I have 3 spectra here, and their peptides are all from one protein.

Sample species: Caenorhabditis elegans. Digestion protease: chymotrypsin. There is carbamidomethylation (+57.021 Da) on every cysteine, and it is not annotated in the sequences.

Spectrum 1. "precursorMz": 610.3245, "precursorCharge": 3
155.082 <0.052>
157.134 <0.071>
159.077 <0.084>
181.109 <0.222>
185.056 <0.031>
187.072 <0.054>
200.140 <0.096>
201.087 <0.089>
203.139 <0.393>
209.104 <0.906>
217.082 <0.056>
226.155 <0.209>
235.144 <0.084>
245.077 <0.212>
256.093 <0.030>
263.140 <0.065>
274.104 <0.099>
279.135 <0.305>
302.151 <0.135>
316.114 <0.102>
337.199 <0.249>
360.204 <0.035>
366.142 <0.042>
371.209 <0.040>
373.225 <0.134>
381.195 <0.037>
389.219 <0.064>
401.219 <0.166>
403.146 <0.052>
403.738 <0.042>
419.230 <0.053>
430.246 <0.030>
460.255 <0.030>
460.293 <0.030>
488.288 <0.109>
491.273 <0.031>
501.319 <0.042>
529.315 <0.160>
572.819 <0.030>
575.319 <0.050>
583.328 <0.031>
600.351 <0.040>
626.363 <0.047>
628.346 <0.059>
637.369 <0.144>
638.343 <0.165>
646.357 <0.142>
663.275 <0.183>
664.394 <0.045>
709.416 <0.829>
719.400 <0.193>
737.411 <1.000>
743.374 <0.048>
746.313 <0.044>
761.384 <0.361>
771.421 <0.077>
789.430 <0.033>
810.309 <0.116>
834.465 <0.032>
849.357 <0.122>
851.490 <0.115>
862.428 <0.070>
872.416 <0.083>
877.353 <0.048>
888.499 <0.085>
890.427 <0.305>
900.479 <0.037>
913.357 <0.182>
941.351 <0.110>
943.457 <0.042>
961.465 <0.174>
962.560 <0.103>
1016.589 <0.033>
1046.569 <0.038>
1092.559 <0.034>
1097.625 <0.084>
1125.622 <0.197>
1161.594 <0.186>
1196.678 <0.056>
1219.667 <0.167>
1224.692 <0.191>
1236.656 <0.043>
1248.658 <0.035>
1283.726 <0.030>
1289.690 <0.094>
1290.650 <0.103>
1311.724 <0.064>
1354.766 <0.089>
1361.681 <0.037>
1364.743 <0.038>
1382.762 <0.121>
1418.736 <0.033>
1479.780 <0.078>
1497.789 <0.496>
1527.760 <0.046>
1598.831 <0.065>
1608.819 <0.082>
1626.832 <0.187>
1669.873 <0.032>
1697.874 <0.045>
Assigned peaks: 203.139 (y2) | 1092.559 (y10) | 209.104 (b2) | 337.199 (b3) | 491.273 (b5) | 638.343 (b6) | 737.411 (b7) | 834.465 (b8) | 962.560 (b9) | 1125.622 (b10) | 1224.692 (b11) | 1311.724 (b12) | 1382.762 (b13) | 1497.789 (b14) | 1626.832 (b15) | 1697.874 (b16) | 719.400 (b7-H2O) | 360.204 (b7-H2O++) | 1364.743 (b13-H2O) | 1479.780 (b14-H2O) | 1608.819 (b15-H2O) | 181.109 (a2) | 709.416 (a7) | 1097.625 (a10) | 1283.726 (a12) | 1354.766 (a13) | 1598.831 (a15) | 1669.873 (a16) | 256.093 (internal SAD-H2O) | 274.104 (internal SAD) | 302.151 (internal PGF) | 316.114 (internal ADE) | 389.219 (internal PKY) | 401.219 (internal PGFV) | 403.146 (internal SADE) | 430.246 (internal KPGF) | 488.288 (internal VPKY) | 575.319 (internal PKYVS) | 626.363 (internal PGFVPK) | 646.357 (internal PKYVSA)
Proposed sequence: HAKPGFVPKYVSADEAL (99%)

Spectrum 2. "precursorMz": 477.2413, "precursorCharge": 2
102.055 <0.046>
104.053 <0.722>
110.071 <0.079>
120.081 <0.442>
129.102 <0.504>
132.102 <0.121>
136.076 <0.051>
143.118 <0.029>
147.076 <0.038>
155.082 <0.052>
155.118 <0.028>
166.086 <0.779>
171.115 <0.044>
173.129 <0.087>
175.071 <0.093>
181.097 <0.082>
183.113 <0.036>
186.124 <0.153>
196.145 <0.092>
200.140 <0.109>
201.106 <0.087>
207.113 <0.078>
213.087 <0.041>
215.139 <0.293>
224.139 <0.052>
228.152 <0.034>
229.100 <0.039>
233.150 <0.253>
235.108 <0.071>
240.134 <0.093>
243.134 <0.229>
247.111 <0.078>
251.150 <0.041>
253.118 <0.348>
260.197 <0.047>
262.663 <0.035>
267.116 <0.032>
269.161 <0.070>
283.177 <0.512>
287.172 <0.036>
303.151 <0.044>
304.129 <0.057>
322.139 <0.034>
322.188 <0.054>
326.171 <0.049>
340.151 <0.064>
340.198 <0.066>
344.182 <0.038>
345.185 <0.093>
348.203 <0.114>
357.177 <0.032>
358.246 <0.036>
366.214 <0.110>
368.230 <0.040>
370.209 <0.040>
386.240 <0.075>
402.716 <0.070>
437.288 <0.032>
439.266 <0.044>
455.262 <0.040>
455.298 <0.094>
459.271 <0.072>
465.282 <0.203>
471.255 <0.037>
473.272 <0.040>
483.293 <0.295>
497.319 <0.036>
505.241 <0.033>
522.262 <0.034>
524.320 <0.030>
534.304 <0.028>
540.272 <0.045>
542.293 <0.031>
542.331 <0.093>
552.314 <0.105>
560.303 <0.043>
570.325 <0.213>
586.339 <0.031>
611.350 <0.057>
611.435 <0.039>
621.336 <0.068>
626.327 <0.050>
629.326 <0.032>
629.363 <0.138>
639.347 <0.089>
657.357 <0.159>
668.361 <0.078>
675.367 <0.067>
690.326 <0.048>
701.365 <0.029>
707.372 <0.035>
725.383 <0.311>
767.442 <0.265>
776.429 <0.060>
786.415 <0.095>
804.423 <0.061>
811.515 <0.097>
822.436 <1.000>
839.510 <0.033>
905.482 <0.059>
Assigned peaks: 166.086 (y1) | 253.118 (y2) | 340.151 (y3) | 540.272 (y5) | 668.361 (y6) | 725.383 (y7) | 822.436 (y8) | 229.100 (b2) | 701.365 (b7) | 235.108 (y2-H2O) | 322.139 (y3-H2O) | 326.171 (y6-NH3++) | 707.372 (y7-H2O) | 804.423 (y8-H2O) | 402.716 (y8-H2O++) | 201.106 (a2) | 269.161 (internal GKT-H2O) | 283.177 (internal PGK) | 287.172 (internal GKT) | 386.240 (internal GKTV) | 483.293 (internal PGKTV) | 570.325 (internal PGKTVS) | 104.053 (imm(M)) | 120.081 (imm(F))
Proposed sequence: MPGKTVSSF (99%)

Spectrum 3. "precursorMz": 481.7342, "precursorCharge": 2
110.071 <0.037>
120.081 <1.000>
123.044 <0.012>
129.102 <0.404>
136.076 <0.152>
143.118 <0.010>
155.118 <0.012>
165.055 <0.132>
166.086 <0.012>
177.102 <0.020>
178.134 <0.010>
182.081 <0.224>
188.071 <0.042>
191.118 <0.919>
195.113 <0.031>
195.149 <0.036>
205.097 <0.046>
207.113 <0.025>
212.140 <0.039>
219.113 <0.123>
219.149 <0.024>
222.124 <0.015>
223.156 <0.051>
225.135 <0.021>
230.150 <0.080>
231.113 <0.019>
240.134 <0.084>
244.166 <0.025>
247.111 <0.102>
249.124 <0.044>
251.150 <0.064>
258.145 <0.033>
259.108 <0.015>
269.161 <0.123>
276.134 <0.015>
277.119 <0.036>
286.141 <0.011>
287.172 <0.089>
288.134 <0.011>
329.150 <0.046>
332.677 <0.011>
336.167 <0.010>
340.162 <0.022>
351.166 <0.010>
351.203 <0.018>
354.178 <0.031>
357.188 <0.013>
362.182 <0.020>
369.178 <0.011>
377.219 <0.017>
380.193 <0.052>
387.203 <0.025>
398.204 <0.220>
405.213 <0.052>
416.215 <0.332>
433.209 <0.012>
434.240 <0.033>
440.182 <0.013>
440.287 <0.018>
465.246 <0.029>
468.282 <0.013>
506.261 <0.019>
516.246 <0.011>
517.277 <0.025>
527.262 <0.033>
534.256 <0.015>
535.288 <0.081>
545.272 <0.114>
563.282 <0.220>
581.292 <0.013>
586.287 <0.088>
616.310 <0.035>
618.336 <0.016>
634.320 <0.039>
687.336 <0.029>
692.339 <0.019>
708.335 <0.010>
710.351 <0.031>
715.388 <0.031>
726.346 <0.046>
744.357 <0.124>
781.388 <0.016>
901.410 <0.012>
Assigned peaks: 182.081 (y1) | 329.150 (y2) | 586.287 (y4) | 687.336 (y5) | 744.357 (y6) | 219.113 (b2) | 276.134 (b3) | 634.320 (b6) | 781.388 (b7) | 440.182 (y3-H2O) | 726.346 (y6-H2O) | 616.310 (b6-H2O) | 191.118 (a2) | 177.102 (internal FG-CO) | 205.097 (internal FG) | 212.140 (internal TK-H2O) | 230.150 (internal TK) | 240.134 (internal KE-H2O) | 249.124 (internal EF-CO) | 258.145 (internal KE) | 259.108 (internal EF-H2O) | 269.161 (internal GTK-H2O) | 277.119 (internal EF) | 287.172 (internal GTK) | 387.203 (internal KEF-H2O) | 405.213 (internal KEF) | 416.215 (internal GTKE) | 434.240 (internal FGTK) | 506.261 (internal TKEF) | 120.081 (imm(F)) | 136.076 (imm(Y))
Proposed sequence: AFGTKEFY (99%)

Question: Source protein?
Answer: Acetyl-CoA hydrolase (CELE_ZK1320.9, Q09657).

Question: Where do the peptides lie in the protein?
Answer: HAKPGFVPKYVSADEAL (33-49), MPGKTVSSF (297-305), AFGTKEFY (306-313).

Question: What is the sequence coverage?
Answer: Covered residues: 34/472 (7%).